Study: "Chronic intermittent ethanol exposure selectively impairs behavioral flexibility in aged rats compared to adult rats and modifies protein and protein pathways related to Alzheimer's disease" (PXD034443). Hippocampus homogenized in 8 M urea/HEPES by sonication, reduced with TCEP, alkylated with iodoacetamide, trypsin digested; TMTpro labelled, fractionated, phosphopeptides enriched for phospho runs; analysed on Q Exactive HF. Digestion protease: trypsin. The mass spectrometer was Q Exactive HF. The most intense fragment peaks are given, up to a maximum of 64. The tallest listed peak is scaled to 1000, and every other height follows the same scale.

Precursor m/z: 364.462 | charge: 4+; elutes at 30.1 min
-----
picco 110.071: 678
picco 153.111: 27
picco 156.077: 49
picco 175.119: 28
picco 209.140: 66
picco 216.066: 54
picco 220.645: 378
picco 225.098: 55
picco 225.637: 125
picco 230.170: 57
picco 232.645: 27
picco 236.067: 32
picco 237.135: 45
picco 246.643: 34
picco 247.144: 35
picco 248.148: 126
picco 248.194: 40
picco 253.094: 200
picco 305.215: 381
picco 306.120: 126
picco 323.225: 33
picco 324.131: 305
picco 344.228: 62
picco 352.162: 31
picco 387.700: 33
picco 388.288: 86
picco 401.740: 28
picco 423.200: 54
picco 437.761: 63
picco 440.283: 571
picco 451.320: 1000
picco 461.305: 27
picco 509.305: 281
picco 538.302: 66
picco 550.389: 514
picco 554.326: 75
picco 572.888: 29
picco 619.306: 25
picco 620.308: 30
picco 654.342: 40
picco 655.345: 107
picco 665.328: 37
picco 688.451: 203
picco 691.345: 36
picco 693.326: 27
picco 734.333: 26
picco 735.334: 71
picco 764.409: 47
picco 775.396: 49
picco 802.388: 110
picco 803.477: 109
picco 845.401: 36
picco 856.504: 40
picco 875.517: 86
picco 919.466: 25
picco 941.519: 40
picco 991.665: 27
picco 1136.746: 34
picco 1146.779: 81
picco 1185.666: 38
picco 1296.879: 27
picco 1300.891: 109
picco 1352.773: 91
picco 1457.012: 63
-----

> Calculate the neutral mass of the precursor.
Result 1453.819 Da; calc: (m/z − 1.00728) × 4.

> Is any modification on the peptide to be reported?
Yes, the peptide is modified: a TMTpro tag on the N-terminus and a TMTpro tag on K7.

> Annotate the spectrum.
y1: 451.320
imm H: 110.071
y2: 550.389
intact tag: 305.215
int(ADH): 324.131
a2: 554.326
y3 2+: 344.228
int(ADHV): 423.200
int(DHV): 352.162
y4 2+: 401.740

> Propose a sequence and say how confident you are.
(tmtpro)-NYADHVK(tmtpro)
Certainty: 95%

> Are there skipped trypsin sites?
Missed cleavages: none.